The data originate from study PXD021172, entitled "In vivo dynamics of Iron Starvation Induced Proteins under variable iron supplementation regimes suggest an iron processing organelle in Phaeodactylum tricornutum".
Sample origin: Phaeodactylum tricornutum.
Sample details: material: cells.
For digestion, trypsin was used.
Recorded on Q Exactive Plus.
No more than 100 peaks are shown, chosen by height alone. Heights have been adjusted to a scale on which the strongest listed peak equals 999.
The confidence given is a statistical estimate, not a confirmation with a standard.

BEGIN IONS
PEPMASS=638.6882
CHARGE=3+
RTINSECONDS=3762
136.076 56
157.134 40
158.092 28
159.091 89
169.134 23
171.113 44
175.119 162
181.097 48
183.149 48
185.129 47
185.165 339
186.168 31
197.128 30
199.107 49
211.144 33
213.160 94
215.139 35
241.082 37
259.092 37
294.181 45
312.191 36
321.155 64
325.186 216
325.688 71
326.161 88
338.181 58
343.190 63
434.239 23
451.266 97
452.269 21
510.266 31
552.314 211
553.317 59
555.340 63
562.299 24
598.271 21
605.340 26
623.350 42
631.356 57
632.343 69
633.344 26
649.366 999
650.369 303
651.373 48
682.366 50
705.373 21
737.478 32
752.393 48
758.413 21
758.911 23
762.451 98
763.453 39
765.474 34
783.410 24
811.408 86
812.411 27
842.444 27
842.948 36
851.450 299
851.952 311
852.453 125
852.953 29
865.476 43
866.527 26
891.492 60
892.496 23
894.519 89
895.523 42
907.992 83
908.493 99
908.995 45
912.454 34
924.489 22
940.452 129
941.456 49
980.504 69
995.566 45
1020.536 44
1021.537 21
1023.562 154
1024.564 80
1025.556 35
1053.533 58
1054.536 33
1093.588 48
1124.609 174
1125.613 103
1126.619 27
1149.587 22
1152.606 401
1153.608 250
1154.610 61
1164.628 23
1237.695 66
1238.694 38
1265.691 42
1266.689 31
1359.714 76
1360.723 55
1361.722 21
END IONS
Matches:
1. VLWRPIEEELPTLYR (99%)
Mods: none
Chemical formula: C90H140N22O24
Calculated monoisotopic mass: 1913.0411 Da
Backbone bonds with an ion: 13 of 14
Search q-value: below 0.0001
Order not shown by the fragments: P5-I6
Fragment assignments: Imm-Y = 136.076, y1-NH3 = 158.092, Imm-W = 159.091, int(PT-CO) = 171.113, y1 = 175.119, int(PT-H2O) = 181.097, int(PI-CO) = 183.149, a2 = 185.165, a2 iso1 = 186.168, int(TL-H2O) = 197.128, int(PT) = 199.107, int(PI) = 211.144, b2 = 213.160, int(TL) = 215.139, int(EE-H2O) = 241.082, int(EE) = 259.092, int(LPT-H2O) = 294.181, int(LPT) = 312.191, y2-NH3 = 321.155, y5++ = 325.186, y5++ iso1 = 325.688, y2 = 338.181, int(WR) = 343.190, y3-NH3 = 434.239, y3 = 451.266, y3 iso1 = 452.269, y4 = 552.314, y4 iso1 = 553.317, b4 = 555.340, int(PIEEE) = 598.271, y5-H2O = 631.356, y5-NH3 = 632.343, y5-NH3 iso1 = 633.344, y5 = 649.366, y5 iso1 = 650.369, y5 iso2 = 651.373, a6 = 737.478, y12++ = 758.413, y12++ iso1 = 758.911, y6 = 762.451, y6 iso1 = 763.453, b6 = 765.474, y13-H2O++ = 842.444, y13-H2O++ iso1 = 842.948, y13++ = 851.450, y13++ iso1 = 851.952, y13++ iso2 = 852.453, y13++ iso3 = 852.953, a7 = 866.527, y7 = 891.492, y7 iso1 = 892.496, b7 = 894.519, b7 iso1 = 895.523, y14++ = 907.992, y14++ iso1 = 908.493, y14++ iso2 = 908.995, a8 = 995.566, y8 = 1020.536, y8 iso1 = 1021.537, b8 = 1023.562, b8 iso1 = 1024.564, a9 = 1124.609, a9 iso1 = 1125.613, a9 iso2 = 1126.619, y9 = 1149.587, b9 = 1152.606, b9 iso1 = 1153.608, b9 iso2 = 1154.610, a10 = 1237.695, a10 iso1 = 1238.694, b10 = 1265.691, b10 iso1 = 1266.689, y11 = 1359.714, y11 iso1 = 1360.723, y11 iso2 = 1361.722